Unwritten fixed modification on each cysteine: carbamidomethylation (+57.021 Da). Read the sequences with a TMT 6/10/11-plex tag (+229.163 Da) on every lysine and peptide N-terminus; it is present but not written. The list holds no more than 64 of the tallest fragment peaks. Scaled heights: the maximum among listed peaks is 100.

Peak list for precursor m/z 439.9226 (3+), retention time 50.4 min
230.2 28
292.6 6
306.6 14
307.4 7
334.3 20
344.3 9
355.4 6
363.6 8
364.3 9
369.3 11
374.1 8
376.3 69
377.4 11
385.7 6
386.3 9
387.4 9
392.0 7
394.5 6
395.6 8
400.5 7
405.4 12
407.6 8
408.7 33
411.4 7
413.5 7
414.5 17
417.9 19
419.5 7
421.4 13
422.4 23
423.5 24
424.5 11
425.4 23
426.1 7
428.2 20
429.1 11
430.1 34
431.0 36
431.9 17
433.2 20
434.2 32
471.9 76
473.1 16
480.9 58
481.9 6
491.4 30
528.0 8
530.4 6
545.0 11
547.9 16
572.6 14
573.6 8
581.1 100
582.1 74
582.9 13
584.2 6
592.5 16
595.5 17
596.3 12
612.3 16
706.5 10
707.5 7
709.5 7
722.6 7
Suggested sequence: RPENTDK 99%
Modified residues: only the fixed ones | Molecular formula: C50[13C]8H98N14[15N]2O18 | Explained intensity: 24% | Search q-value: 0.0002 | Organism: Synechococcus elongatus | Measured neutral mass: 1316.746 Da | Residues the ladder does not order: P2-E3
Marked peaks:
230.2 28 ?
292.6 6 ?
306.6 14 ?
307.4 7 ?
334.3 20 ?
344.3 9 ?
355.4 6 ?
363.6 8 ?
364.3 9 ?
369.3 11 ?
374.1 8 ?
376.3 69 y1
377.4 11 y1 iso1
385.7 6 ?
386.3 9 b1
387.4 9 ?
392.0 7 ?
394.5 6 ?
395.6 8 ?
400.5 7 ?
405.4 12 ?
407.6 8 ?
408.7 33 ?
411.4 7 ?
413.5 7 ?
414.5 17 b5^2
417.9 19 ?
419.5 7 ?
421.4 13 ?
422.4 23 ?
423.5 24 ?
424.5 11 ?
425.4 23 ?
426.1 7 ?
428.2 20 ?
429.1 11 ?
430.1 34 ?
431.0 36 ?
431.9 17 ?
433.2 20 ?
434.2 32 p-H2O^3
471.9 76 b6^2
473.1 16 ?
480.9 58 ?
481.9 6 ?
491.4 30 y2
528.0 8 ?
530.4 6 ?
545.0 11 ?
547.9 16 ?
572.6 14 ?
573.6 8 ?
581.1 100 ?
582.1 74 ?
582.9 13 ?
584.2 6 ?
592.5 16 y3
595.5 17 ?
596.3 12 ?
612.3 16 b3
706.5 10 y4
707.5 7 ?
709.5 7 ?
722.6 7 ?

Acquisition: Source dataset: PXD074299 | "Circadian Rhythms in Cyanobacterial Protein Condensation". Sample source (organism): Synechococcus elongatus PCC 7942 = FACHB-805. Recorded for this sample: strain: PCC 7942; time: dawn; extract: soluble supernatant fraction. Cleavage enzyme: trypsin. The measurements used Orbitrap Fusion Lumos as the mass spectrometer and CID for fragmentation. Expect fragment mass errors of up to 0.5 m/z.